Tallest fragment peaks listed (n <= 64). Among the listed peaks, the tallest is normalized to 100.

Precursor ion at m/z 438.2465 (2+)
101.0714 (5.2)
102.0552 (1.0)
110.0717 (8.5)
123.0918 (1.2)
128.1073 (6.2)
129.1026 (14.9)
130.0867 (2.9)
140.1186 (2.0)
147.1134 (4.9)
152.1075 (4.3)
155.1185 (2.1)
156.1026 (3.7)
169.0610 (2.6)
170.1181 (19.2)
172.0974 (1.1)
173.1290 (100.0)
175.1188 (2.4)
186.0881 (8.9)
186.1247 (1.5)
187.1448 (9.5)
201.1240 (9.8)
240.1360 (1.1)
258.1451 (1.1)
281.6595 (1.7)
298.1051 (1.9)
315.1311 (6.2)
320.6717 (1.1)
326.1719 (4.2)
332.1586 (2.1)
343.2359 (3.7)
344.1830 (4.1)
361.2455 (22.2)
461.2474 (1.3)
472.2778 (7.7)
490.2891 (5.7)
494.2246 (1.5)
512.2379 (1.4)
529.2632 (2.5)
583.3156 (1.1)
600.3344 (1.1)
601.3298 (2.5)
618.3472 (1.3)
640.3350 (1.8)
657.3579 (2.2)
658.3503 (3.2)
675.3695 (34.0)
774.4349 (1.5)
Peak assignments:
- y1, 147.1134
- y2, 361.2455
- y3, 490.2891
- y4, 618.3472
- y5, 675.3695
- y6, 774.4349
- b2, 201.1240
- b3, 258.1451
- y1-H2O, 129.1026
- y1-NH3, 130.0867
- y2-H2O, 343.2359
- y3-H2O, 472.2778
- y4-H2O, 600.3344
- y5-H2O, 657.3579
- b3-H2O, 240.1360
- a2, 173.1290
- internal-GQ, 186.0881
- internal-GQE, 315.1311
- internal-EK(+86.04)-H2O, 326.1719
- internal-EK(+86.04), 344.1830
- internal-GQEK(+86.04), 529.2632
- Imm-Q, 101.0714
- Imm-E, 102.0552
Best hit: TVGQEK(+86.04)K
P(correct): 90%
Elemental formula: C37H66N10O14
Calculated mass: 874.4760 Da
Intensity explained: 75%
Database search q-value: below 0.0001
Precursor neutral mass: 874.478 Da

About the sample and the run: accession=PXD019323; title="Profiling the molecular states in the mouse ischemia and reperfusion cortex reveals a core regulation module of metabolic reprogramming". Sample: Mus musculus. enzyme=trypsin. Instrument: Q Exactive Plus, HCD.